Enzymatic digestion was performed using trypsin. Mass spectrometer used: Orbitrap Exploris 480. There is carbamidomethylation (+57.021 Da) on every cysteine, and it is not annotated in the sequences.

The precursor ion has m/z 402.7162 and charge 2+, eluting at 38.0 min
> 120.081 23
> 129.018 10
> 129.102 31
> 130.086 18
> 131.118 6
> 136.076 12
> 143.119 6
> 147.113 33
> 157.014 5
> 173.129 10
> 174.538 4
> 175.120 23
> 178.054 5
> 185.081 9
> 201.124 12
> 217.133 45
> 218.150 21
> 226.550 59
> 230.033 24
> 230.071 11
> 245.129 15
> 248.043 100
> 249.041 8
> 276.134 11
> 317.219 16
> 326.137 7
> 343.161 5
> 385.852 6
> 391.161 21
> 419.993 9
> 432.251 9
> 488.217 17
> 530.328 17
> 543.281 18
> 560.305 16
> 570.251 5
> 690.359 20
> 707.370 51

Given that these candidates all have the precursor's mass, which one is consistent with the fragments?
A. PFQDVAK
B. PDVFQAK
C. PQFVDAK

The answer is PFQDVAK, option A. Matching b and y ions: 8 for A, 3 for B and 4 for C.

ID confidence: 0.99
Peak identities: 120.081 [imm. F], 129.102 [y(1)-H2O], 130.086 [y(1)-NH3], 147.113 [y(1)], 201.124 [y(2)-NH3], 217.133 [a(2)], 218.150 [y(2)], 245.129 [b(2)], 276.134 [FQ internal], 317.219 [y(3)], 343.161 [QDV internal], 391.161 [FQD internal], 432.251 [y(4)], 488.217 [b(4)], 543.281 [y(5)-NH3], 560.305 [y(5)], 570.251 [b(5)-NH3], 707.370 [y(6)]